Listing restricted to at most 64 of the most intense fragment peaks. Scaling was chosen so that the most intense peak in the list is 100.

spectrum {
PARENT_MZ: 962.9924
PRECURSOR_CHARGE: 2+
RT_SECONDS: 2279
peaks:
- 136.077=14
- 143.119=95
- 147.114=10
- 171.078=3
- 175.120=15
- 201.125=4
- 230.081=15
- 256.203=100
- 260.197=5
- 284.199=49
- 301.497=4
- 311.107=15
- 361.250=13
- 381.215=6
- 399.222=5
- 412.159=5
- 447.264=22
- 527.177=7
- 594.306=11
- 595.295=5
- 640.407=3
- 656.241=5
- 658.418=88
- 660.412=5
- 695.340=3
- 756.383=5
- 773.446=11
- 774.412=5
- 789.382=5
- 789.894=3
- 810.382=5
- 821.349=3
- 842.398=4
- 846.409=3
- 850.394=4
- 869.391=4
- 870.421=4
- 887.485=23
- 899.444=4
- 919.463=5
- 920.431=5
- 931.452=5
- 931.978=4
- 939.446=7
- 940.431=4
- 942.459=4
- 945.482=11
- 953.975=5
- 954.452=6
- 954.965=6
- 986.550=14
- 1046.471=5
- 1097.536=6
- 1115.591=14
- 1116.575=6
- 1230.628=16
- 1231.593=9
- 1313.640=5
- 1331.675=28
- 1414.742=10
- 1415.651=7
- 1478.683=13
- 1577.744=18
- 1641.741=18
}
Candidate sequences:
* [Carbamidomethyl]-ILYM[Oxidation]TDEVNDPSLTIK (75%)
Measured neutral mass: 1923.970 Da
Annotation: Y immonium at 136.08 | a1 at 143.12 | y1 at 147.11 | internal SL at 201.13 | internal ND at 230.08 | a2 at 256.20 | y2 at 260.20 | b2 at 284.20 | internal YM[Oxidation] at 311.11 | y3 at 361.25 | b3 at 447.26 | b4 at 594.31 | y6-H2O at 640.41 | y6 at 658.42 | b5 at 695.34 | y7 at 773.45 | b6 at 810.38 | y8 at 887.49 | precursor-H2O++ at 953.98 | precursor-NH3++ at 954.45 | y9 at 986.55 | y10 at 1115.59 | y11 at 1230.63 | y12-H2O at 1313.64 | y12 at 1331.68 | y13 at 1478.68 | y14 at 1641.74

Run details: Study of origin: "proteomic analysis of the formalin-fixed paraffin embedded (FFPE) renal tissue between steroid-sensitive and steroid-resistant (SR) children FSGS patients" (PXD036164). Sample species: Homo sapiens. Sample conditions: material: kidney biopsy, formalin-fixed paraffin-embedded; clinical group: focal segmental glomerulosclerosis (children). Digestion protease: trypsin. The fragmentation method was HCD, and the measurements were made on Q Exactive HF.